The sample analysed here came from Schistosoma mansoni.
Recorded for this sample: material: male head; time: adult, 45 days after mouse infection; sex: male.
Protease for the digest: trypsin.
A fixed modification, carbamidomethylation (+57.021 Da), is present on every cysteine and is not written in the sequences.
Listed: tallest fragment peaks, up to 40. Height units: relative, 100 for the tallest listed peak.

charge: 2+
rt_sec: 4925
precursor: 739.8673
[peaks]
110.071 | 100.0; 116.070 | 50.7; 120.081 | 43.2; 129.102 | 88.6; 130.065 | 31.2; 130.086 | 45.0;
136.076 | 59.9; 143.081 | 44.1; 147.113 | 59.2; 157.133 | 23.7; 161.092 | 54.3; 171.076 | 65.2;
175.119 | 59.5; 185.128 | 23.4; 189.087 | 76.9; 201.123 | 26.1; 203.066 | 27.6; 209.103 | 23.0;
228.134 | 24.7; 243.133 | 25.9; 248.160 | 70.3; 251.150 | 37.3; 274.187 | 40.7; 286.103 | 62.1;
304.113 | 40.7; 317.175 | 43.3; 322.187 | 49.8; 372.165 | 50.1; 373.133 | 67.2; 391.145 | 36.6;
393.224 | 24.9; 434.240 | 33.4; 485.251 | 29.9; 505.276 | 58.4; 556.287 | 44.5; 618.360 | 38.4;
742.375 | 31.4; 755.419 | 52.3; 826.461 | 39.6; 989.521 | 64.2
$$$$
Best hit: STDSVYAHLAWTK
Confidence: confident
Competing matches: none
Modifications: none; Monoisotopic mass: 1477.7201 Da; Precursor mass error: -0.1 ppm; Bond coverage: 11 of 12; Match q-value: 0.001
Peaks accounted for: 147.113 -> y1+ | 248.160 -> y2+ | 434.240 -> y3+ | 505.276 -> y4+ | 618.360 -> y5+ | 755.419 -> y6+ | 826.461 -> y7+ | 989.521 -> y8+ | 189.087 -> b2+ | 304.113 -> b3+ | 391.145 -> b4+ | 129.102 -> y1-H2O+ | 130.086 -> y1-NH3+ | 171.076 -> b2-H2O+ | 286.103 -> b3-H2O+ | 373.133 -> b4-H2O+ | 161.092 -> a2+ | 157.133 -> internal LA-CO | 185.128 -> internal LA | 203.066 -> internal DS | 209.103 -> internal AH | 251.150 -> internal HL | 322.187 -> internal AHL | 372.165 -> internal YAH | 393.224 -> internal AHLA | 485.251 -> internal YAHL | 110.071 -> immonium H | 136.076 -> immonium Y